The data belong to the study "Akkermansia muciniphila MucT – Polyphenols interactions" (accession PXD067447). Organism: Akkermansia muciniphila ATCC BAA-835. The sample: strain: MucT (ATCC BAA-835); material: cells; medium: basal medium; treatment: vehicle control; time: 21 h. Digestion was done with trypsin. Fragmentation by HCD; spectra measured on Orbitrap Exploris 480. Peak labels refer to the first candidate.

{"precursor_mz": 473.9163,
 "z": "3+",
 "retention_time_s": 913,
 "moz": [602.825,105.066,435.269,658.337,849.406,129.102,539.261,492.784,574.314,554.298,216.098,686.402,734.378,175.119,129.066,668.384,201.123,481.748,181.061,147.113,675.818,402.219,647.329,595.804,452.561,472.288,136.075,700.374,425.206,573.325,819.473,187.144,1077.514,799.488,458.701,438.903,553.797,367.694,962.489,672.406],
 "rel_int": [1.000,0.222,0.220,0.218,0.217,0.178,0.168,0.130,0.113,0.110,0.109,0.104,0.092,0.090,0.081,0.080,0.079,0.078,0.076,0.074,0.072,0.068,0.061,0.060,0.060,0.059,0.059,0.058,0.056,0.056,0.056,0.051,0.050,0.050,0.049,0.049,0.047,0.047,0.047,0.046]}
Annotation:
y1	175.119
y4	472.288
y8++	435.269
y9++	492.784
y10++	574.314
y11++	602.825
y11+++	402.219
b2	216.098
y6-NH3	668.384
y12-NH3++	658.337
internal-VT	201.123
immonium Y	136.075
Peptide call: SQGYDALGRPVTR
Estimated confidence: 0.99
Formula: C60H98N20O20
Calculated mass: 1418.7266 Da
Mass error: +0.3 ppm
Intensity explained: 49%
Cleavages seen: 6 of 12
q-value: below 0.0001
Observed mass: 1418.727 Da
Order taken from the database: S1-Q2, A6-R9, P10-T12
Likely also present: AGCLDIDSSDKAAR/3 at m/z 474.56, with b2 129.066, y7 734.378, y8 849.406, y9 962.489, y10 1077.514